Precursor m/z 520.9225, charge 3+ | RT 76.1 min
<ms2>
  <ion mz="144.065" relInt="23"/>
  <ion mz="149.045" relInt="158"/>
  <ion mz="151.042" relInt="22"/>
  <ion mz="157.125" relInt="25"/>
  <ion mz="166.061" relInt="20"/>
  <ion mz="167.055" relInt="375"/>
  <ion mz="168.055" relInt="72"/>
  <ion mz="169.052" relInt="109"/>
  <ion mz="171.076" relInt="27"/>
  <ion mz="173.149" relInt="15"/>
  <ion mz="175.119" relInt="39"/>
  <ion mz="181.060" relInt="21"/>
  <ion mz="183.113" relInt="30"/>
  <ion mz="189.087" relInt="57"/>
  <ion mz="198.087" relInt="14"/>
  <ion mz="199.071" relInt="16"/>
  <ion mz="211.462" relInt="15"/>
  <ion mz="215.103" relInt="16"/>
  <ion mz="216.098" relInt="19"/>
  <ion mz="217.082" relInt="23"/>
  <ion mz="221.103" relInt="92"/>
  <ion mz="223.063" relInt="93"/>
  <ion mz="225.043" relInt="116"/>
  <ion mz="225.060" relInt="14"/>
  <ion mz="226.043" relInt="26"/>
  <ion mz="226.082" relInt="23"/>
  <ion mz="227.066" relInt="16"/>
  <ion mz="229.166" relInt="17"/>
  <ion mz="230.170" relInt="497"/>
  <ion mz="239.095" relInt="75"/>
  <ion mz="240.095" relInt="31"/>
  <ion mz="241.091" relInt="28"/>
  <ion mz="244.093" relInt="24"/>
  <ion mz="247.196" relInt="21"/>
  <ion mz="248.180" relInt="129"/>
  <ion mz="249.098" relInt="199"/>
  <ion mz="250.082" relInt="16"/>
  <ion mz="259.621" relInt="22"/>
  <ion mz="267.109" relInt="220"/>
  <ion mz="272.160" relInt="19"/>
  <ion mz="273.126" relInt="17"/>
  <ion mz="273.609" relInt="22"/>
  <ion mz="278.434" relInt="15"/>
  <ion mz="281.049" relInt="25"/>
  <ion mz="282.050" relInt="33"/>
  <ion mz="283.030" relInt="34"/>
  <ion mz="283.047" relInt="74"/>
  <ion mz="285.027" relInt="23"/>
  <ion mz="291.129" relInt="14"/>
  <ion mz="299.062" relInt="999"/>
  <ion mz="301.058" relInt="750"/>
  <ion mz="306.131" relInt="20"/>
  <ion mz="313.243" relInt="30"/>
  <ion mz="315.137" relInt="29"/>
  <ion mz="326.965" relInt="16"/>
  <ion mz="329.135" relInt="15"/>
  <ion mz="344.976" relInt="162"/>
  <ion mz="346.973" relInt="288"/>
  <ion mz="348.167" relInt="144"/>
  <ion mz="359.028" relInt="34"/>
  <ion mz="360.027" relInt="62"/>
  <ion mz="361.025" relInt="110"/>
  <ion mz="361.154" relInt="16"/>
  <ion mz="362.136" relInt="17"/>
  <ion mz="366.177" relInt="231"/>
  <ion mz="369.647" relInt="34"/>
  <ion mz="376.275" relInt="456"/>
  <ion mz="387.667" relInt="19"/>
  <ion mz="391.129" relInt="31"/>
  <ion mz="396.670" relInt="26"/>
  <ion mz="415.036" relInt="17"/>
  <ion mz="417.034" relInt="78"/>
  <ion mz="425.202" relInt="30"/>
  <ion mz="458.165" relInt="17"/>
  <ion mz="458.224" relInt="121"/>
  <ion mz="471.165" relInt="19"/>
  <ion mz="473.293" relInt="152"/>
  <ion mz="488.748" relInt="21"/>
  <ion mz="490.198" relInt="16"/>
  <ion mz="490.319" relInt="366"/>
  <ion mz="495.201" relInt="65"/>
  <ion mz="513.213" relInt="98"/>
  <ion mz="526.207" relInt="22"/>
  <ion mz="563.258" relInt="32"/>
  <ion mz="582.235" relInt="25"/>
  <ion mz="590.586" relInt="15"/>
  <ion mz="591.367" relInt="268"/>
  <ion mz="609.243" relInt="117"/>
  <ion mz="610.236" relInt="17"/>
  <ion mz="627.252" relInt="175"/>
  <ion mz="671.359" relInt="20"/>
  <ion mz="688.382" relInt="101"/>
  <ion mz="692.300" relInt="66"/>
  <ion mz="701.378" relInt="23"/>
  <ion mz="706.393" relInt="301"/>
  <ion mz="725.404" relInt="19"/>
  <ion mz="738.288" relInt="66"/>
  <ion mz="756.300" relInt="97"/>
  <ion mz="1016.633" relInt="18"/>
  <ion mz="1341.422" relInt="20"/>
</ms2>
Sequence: EHVM[Oxidation]NEVDTNK[TMT6plex] [99%]
Modified residues: oxidation on M4 and a TMT 6/10/11-plex tag on K11 | Formula: C61[13C]4H106N17[15N]O24S | Calculated monoisotopic mass: 1559.7453 Da | Error: +0.3 ppm | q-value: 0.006 | Order not fixed by the main ion series: E1-H2
Annotated peaks: 376.275 [y1]; 490.319 [y2]; 591.367 [y3]; 706.393 [y4]; 267.109 [b2]; 366.177 [b3]; 513.213 [b4]; 627.252 [b5]; 756.300 [b6]; 473.293 [y2-NH3]; 688.382 [y4-H2O]; 249.098 [b2-H2O]; 348.167 [b3-H2O]; 495.201 [b4-H2O]; 563.258 [b5-CH4SO]; 609.243 [b5-H2O]; 692.300 [b6-CH4SO]; 738.288 [b6-H2O]; 369.647 [b6-H2O(2+)]; 361.154 [internal VM[Oxidation]N]; 391.129 [internal M[Oxidation]NE]; 490.198 [internal VM[Oxidation]NE]; 230.170 [cleaved tag]

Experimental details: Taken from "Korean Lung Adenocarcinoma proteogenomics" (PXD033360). The sample was obtained from Homo sapiens. Recorded for this sample: material: lung tissue; clinical group: never-smoker lung adenocarcinoma without EGFR or ALK alteration; extract: tryptic peptides, high-pH reversed-phase fraction, global proteome; fraction: 22. The enzyme used for digestion was trypsin. Spectra from Q Exactive, fragmentation method HCD.